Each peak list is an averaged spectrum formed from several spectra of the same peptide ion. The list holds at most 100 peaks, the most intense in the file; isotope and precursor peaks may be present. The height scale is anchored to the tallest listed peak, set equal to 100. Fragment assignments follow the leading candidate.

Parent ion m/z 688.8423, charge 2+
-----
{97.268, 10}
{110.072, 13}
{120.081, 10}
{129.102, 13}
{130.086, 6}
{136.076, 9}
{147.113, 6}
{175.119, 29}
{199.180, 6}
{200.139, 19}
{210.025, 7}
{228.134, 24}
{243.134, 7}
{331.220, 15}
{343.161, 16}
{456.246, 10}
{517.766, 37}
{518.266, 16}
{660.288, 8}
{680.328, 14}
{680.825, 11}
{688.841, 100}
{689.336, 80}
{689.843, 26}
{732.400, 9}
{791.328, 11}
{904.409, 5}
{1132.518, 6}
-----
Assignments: y1 175.12; y2 331.22; y8^2 517.77; b2 228.13; b3 343.16; b4 456.25; y5-NH3 660.29; y6-NH3 791.33; y7-NH3 904.41; y9-NH3 1132.52; a2 200.14; parent-NH3^2 680.33; parent^2 688.84; y8^2+i 518.27; parent-NH3^2+i 680.83; parent^2+i 689.34; parent^2+2i 689.84
Candidate: NLDLIMGC(cam)ERR
Confidence: confident, 99%
Chemical formula: C55H97N19O18S2
Monoisotopic mass: 1375.6700 Da
Backbone bonds with an ion: 5 of 10
Protein: Septum site-determining protein MinD (minD, P0AEZ3)
Position in protein: 45-55
Order taken from the database: N1-L2, I5-E9

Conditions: Taxon: Escherichia coli. MS2 fragmentation method: HCD.